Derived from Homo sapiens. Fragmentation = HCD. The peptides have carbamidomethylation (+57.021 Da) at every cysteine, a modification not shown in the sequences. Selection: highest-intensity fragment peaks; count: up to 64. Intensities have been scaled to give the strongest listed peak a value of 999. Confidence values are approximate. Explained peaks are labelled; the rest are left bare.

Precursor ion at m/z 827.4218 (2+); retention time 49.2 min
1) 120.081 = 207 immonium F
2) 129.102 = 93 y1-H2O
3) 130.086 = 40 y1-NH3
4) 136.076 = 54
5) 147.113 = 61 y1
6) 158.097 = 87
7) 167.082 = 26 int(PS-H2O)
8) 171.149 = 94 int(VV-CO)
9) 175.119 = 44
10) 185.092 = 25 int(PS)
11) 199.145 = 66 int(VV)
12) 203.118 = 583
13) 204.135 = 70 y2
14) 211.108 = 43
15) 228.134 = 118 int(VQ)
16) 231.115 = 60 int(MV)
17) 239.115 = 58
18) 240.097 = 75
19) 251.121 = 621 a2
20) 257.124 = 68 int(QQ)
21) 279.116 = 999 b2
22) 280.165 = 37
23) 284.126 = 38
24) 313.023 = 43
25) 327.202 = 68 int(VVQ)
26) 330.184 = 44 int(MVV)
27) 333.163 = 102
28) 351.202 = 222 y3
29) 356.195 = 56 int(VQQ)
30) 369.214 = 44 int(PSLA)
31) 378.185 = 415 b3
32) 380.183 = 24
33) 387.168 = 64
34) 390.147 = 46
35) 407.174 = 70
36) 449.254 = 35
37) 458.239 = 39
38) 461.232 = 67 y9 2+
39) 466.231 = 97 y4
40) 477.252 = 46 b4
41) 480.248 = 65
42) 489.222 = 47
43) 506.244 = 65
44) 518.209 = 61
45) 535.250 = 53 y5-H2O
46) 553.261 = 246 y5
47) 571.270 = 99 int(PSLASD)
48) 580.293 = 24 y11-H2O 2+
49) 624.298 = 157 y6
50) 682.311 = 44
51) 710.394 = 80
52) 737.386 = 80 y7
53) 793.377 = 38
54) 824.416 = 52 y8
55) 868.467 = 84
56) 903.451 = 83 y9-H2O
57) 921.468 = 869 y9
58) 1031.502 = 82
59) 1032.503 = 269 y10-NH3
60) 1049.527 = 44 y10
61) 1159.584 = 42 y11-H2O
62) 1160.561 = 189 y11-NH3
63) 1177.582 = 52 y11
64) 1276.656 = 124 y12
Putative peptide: FMVVQQPSLASDFGK
Match confidence: secure, 99%
PTMs: none
Calculated monoisotopic mass: 1652.8232 Da
Cleavages seen: 13 of 14
Observed mass: 1652.829 Da
Order not fixed by the main ion series: F1-M2